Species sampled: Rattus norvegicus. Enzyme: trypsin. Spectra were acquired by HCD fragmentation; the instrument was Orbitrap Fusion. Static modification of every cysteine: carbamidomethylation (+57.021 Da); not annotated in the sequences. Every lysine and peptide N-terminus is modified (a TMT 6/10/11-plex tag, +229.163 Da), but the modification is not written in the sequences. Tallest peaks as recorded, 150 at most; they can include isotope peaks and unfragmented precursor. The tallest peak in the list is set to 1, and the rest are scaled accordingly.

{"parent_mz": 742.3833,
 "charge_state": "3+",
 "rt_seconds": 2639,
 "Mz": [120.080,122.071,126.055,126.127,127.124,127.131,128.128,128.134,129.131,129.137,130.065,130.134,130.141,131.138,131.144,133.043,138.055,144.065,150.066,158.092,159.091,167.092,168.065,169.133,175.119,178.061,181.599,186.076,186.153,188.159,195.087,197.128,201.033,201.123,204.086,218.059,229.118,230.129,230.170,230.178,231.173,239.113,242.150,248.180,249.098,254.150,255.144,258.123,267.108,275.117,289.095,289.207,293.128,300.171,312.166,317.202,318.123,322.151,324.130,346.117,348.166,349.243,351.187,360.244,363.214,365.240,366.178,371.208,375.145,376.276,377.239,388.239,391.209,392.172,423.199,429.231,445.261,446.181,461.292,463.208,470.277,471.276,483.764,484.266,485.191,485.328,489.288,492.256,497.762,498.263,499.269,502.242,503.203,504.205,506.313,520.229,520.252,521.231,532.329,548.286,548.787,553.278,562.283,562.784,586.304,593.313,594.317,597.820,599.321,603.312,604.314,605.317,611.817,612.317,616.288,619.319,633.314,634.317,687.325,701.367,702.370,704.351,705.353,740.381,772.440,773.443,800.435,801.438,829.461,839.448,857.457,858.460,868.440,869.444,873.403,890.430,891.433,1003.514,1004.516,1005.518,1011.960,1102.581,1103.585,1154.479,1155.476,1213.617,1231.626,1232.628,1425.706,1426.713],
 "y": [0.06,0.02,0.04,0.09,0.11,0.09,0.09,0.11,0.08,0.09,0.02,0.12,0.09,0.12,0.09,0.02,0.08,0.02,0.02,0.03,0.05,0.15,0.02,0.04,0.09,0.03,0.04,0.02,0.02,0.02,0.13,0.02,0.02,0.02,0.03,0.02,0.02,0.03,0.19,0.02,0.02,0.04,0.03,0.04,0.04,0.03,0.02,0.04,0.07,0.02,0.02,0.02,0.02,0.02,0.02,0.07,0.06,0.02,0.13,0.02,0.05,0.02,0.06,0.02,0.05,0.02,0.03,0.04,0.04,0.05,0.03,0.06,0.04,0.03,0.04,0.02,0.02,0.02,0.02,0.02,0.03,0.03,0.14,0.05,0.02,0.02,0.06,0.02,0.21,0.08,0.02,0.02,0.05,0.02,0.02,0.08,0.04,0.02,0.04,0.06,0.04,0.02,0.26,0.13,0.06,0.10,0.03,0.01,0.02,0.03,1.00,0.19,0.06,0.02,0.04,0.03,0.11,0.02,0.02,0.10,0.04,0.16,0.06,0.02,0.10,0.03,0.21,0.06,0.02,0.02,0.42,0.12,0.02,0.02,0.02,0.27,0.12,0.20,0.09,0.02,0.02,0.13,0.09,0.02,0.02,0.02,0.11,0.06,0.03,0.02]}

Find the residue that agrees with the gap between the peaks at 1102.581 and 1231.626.
Between the peaks lies a gap of 129.045, matching glutamate (E), for which the residue mass is 129.043.

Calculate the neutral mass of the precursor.
Multiplying (m/z − 1.00728) by 3 gives a neutral mass of 2224.128 Da.

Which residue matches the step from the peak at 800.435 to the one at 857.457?
A gap of 57.022 fits glycine (G), residue mass 57.021.

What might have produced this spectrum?
SATDPVGHEVIWALGAGCR
Assignment confidence: high

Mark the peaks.
reporter ion: 126.127
reporter ion: 127.124
reporter ion: 127.131
reporter ion: 128.128
reporter ion: 128.134
reporter ion: 129.131
reporter ion: 129.137
reporter ion: 130.134
reporter ion: 130.141
reporter ion: 131.138
reporter ion: 131.144
C(cam) immonium: 133.043
y1-NH3: 158.092
W immonium: 159.091
GH-CO internal: 167.092
PV-CO internal: 169.133
y1: 175.119
GH internal: 195.087
PV internal: 197.128
EV-CO internal: 201.123
GC internal: 218.059
EV internal: 229.118
WA-CO internal: 230.129
cleaved tag: 230.170
cleaved tag+i: 231.173
HE-CO internal: 239.113
ALG internal: 242.150
HE-H2O internal: 249.098
PVG internal: 254.150
WA internal: 258.123
HE internal: 267.108
AGC internal: 289.095
a1: 289.207
IW internal: 300.171
b1: 317.202
y2-NH3: 318.123
GHE internal: 324.130
GAGC internal: 346.117
HEV-H2O internal: 348.166
a2: 360.244
HEV internal: 366.178
IWA internal: 371.208
y3-NH3: 375.145
b2: 388.239
PVGH internal: 391.209
y3: 392.172
VGHE internal: 423.199
y4-NH3: 446.181
a3: 461.292
y4: 463.208
VIWA internal: 470.277
b3-H2O: 471.276
b3: 489.288
b8²⁺: 497.762
b8²⁺+i: 498.263
y5-NH3: 503.203
y5-NH3+i: 504.205
y5: 520.229
PVGHE internal: 520.252
y5+i: 521.231
b9-H2O²⁺: 553.278
b9²⁺: 562.283
b9²⁺+i: 562.784
b4-H2O: 586.304
b4: 604.314
b4+i: 605.317
b10²⁺: 611.817
b10²⁺+i: 612.317
y6-NH3: 616.288
PVGHEV internal: 619.319
y6: 633.314
y6+i: 634.317
y7-NH3: 687.325
b5: 701.367
b5+i: 702.370
y7: 704.351
y7+i: 705.353
a6: 772.440
a6+i: 773.443
b6: 800.435
b6+i: 801.438
a7: 829.461
b7-H2O: 839.448
b7: 857.457
b7+i: 858.460
y8-NH3: 873.403
y8: 890.430
y8+i: 891.433
y9: 1003.514
y9+i: 1004.516
y9+2i: 1005.518
y10: 1102.581
y10+i: 1103.585
y11-H2O: 1213.617
y11: 1231.626
y11+i: 1232.628
y13: 1425.706
y13+i: 1426.713

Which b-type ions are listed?
b1, b2, b3, b4, b5, b6, b7, b8, b9 and b10.

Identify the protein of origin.
F-box protein 41 (Fbxo41, A0A0G2K9A9), residues 691 to 709.

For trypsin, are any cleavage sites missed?
No missed cleavages.

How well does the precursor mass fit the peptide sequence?
The m/z calculates to 742.3827, so the error is +0.9 ppm.